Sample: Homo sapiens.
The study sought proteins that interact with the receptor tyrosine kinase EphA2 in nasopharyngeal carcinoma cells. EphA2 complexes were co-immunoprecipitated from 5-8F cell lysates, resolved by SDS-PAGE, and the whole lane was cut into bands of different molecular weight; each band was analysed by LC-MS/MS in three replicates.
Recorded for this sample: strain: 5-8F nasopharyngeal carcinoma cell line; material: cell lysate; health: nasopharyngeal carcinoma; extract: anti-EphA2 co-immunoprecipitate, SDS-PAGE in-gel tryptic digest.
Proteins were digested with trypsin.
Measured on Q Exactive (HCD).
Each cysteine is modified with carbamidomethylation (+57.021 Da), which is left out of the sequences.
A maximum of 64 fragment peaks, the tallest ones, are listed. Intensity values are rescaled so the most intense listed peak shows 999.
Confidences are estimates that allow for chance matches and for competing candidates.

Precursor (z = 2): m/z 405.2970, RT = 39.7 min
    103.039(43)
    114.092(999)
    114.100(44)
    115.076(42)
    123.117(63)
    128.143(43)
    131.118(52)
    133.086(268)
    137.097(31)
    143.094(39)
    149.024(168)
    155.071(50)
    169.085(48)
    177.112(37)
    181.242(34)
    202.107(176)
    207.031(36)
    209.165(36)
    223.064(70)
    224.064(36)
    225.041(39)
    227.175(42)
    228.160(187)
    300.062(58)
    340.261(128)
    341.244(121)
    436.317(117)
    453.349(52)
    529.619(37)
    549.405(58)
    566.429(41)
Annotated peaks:
* 227.175 = b(2)
* 340.261 = b(3)
* 453.349 = b(4)
* 566.429 = b(5)
* 209.165 = b(2)-H2O
ID: ILLLIPK (90%)
PTMs: none; Theoretical neutral mass: 808.5786 Da; Error: +1.0 ppm; Explained intensity: 9%; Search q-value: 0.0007; Taxon: Homo sapiens